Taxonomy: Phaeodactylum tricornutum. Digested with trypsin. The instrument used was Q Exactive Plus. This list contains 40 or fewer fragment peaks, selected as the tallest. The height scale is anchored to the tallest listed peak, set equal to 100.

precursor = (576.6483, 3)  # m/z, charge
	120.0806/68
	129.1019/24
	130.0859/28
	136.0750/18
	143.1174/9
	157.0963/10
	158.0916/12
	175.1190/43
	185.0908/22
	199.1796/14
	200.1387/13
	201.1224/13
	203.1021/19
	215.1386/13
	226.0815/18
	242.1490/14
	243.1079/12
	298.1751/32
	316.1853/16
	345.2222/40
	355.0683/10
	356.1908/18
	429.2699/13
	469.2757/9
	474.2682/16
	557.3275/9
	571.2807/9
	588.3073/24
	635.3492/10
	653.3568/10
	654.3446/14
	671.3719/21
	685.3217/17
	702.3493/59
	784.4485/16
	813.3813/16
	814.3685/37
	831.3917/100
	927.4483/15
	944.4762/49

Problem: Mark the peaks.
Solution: y1 175.1190 | y3 345.2222 | y4 474.2682 | y5 588.3073 | y6 702.3493 | y7 831.3917 | y8 944.4762 | b2 203.1021 | b3 316.1853 | b4 429.2699 | b5 557.3275 | b6 671.3719 | b7 784.4485 | y1-NH3 158.0916 | y5-NH3 571.2807 | y6-NH3 685.3217 | y7-H2O 813.3813 | y7-NH3 814.3685 | y8-NH3 927.4483 | b2-H2O 185.0908 | b3-H2O 298.1751 | b6-H2O 653.3568 | b6-NH3 654.3446 | int. TL 215.1386 | int. LQ 242.1490 | int. QN 243.1079 | int. LQN 356.1908 | int. LLQN 469.2757

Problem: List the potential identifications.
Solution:
1. TTLLQNLLENNEGLR, 99%

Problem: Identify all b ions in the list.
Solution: b2, b3, b4, b5, b6 and b7.

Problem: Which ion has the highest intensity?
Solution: mz=831.3917; ion=y7; description=the last 7 residues (ENNEGLR), charge 1+

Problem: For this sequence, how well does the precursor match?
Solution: Against the calculated m/z of 576.6477, the error is +1.0 ppm.